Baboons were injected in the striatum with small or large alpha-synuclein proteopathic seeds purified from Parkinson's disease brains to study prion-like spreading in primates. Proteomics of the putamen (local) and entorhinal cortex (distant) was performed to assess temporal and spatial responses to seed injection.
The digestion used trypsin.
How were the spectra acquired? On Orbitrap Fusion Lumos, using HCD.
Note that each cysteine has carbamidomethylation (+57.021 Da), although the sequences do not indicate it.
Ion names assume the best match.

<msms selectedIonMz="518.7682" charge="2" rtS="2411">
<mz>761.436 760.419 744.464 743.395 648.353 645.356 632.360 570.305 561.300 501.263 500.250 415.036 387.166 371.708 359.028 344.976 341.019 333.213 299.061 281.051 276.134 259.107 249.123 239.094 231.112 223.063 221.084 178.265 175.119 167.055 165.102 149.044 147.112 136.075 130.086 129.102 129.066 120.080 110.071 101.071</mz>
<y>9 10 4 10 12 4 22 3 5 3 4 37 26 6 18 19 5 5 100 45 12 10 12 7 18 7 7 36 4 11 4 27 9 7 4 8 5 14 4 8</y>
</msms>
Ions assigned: y1 147.112 | y3 333.213 | y6 632.360 | y7 760.419 | y1-H2O 129.102 | y1-NH3 130.086 | y5-H2O 501.263 | y7-NH3 743.395 | y7-H2O 2+ 371.708 | b2-H2O 259.107 | b3-H2O 387.166 | b4-H2O 500.250 | a2 249.123 | immonium Q 101.071 | immonium F 120.080
Putative IDs:
1. EFQLGESVK: confident, 99%
Calculated monoisotopic mass: 1035.5237 Da | Intensity explained: 27% | Bonds covered: 4 of 8 | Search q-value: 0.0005